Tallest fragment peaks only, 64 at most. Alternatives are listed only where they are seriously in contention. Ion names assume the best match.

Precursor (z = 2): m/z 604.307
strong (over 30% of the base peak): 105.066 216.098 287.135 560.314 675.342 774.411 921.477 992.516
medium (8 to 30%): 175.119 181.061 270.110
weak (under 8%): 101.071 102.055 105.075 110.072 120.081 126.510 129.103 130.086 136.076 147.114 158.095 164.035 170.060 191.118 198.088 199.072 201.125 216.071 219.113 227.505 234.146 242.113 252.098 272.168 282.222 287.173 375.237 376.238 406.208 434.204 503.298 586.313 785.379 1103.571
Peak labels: 175.119 is y_1 +R, 375.237 is y_3 +SL, 503.298 is y_4 +Q, 560.314 is y_5 +G, 675.342 is y_6 +D, 774.411 is y_7 +V, 921.477 is y_8 +F, 992.516 is y_9 +A, 216.098 is b_2 +SQ, 287.135 is b_3 +A, 434.204 is b_4 +F, 158.095 is y_1-17, 198.088 is b_2-18, 199.072 is b_2-17, 270.110 is b_3-17, 406.208 is a_4, 191.118 is int. AF-28, 201.125 is int. SL, 219.113 is int. AF, 101.071 is immonium Q, 120.081 is immonium F
Proposed sequence: SQAFVDGQSLR
Conf.: confident, 99%
Could also be: none close
Modifications: none
Share of listed intensity explained: 81%
Cleavages seen: 8 of 10
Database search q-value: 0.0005
Protein match: Probable 2-methylcitrate dehydratase (PDH1, Q12428)
Residues: 227-237
Protein's organism: Saccharomyces cerevisiae
Termini: one end was not made by the enzyme
Order not fixed by the main ion series: S1-Q2, S9-L10

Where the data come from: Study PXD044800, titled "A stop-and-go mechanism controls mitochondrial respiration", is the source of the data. This sample is of Saccharomyces cerevisiae origin. Recorded for this sample: material: mitochondria. The protease used was trypsin. Source instrument: Orbitrap Exploris 480.